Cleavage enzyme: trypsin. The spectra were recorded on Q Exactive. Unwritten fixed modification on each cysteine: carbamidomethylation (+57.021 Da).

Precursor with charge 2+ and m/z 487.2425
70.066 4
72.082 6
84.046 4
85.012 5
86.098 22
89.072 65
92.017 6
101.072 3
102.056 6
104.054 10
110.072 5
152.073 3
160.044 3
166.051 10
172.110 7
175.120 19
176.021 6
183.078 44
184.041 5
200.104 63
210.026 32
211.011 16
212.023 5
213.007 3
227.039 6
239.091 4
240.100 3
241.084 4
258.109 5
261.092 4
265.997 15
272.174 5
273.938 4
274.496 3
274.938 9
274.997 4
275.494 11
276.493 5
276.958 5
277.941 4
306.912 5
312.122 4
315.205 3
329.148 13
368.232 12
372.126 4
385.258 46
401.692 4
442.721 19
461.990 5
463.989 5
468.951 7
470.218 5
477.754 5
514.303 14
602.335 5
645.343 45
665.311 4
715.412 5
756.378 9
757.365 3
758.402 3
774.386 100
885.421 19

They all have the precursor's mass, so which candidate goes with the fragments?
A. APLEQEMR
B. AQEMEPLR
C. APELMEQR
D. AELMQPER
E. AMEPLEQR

B

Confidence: 99%
Assigned peaks:
ion	m/z
Imm-P	70.066
Imm-E-18	84.046
Imm-L/I	86.098
Imm-Q	101.072
Imm-E	102.056
Imm-M	104.054
a2	172.110
y1	175.120
b2-17	183.078
b2	200.104
internal QE-18	240.100
internal QE	258.109
internal EM	261.092
b3-17	312.122
b3	329.148
y3-17	368.232
y3	385.258
y7-18^2	442.721
y4	514.303
y5	645.343
y6-18	756.378
y6-17	757.365
y6	774.386
y7-17	885.421